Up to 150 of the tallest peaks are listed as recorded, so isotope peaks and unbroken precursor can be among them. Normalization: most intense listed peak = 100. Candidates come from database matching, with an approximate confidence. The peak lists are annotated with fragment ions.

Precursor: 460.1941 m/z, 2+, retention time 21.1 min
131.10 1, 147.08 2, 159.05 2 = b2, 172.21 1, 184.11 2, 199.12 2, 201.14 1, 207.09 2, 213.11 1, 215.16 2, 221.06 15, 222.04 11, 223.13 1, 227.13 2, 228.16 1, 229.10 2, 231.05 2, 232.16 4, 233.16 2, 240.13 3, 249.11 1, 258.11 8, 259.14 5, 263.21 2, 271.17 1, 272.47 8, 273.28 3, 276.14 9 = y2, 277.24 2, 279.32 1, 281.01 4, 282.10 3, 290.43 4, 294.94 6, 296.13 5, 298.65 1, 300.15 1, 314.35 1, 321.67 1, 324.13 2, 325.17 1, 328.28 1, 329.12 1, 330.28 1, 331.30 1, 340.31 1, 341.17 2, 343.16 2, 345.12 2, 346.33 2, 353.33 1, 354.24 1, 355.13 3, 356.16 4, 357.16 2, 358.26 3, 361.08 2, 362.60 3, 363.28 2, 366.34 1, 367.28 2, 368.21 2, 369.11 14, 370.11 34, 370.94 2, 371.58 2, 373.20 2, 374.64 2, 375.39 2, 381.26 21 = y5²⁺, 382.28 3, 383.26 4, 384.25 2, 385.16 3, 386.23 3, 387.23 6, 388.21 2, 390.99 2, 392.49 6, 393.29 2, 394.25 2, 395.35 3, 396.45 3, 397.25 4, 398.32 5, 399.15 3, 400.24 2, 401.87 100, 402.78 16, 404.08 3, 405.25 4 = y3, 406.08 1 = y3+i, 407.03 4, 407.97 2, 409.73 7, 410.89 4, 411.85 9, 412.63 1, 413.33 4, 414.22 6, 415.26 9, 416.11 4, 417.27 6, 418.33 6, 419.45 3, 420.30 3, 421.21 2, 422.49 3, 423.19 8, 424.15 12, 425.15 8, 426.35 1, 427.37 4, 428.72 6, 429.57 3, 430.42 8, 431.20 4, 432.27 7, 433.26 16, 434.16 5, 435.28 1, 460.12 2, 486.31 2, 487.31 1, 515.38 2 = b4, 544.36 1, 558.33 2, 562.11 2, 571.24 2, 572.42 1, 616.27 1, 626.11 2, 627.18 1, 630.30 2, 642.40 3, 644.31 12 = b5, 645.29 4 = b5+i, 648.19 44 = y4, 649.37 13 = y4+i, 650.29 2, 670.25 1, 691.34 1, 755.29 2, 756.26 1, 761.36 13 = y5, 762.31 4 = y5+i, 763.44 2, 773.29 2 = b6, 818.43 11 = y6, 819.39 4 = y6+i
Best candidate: TGIY[Phospho]EEK
Assignment confidence: very strong
PTMs: phosphorylation on Y4
Formula: C37H59N8O17P
Calculated monoisotopic mass: 918.3736 Da
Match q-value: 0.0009
From protein: Calnexin (CANX, P27824)
Organism: Homo sapiens
Observed mass: 918.374 Da
Order not shown by the fragments: none

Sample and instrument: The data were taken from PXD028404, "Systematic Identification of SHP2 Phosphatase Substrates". Source species: Homo sapiens. Sample details: strain: HEK293 SHP2 knockout; material: cells; genotype: SHP2 C459S/D425A substrate-trapping mutant; treatment: EGF; extract: global, PT66 phosphotyrosine antibody and PolyMAC enrichment. Digest: trypsin. Fragmentation by CID; spectra measured on LTQ Orbitrap Velos. The fragment scans are low resolution (about ±0.5 m/z).